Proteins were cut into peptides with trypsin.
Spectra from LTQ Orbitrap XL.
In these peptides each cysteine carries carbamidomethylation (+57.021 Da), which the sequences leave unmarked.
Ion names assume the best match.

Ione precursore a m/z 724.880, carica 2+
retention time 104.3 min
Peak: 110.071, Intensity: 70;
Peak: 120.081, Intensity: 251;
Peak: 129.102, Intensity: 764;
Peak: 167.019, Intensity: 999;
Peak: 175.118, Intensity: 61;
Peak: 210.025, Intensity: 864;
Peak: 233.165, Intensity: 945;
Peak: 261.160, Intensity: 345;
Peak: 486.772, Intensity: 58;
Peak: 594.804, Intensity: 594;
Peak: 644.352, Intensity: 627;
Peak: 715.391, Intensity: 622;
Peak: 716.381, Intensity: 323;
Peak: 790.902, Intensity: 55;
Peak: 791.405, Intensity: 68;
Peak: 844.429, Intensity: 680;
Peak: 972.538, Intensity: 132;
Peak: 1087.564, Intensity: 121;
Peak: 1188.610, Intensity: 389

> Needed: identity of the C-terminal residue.
Arginine, written R.

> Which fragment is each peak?
175.118  y1 +R
644.352  y5
715.391  y6 +A
844.429  y7 +E
972.538  y8 +K
486.772  y8^2
1087.564  y9 +D
1188.610  y10 +T
594.804  y10^2
261.160  b2 +FI
233.165  a2
716.381  p-NH3^2
120.081  imm. F

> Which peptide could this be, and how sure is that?
FITDKEAPLMQR
P(correct): 0.99
Next best: nothing close

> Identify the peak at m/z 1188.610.
What appears at m/z 1188.610 is y10, namely the last 10 residues (TDKEAPLMQR), charge 1+.

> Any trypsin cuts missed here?
1 in total, after K5.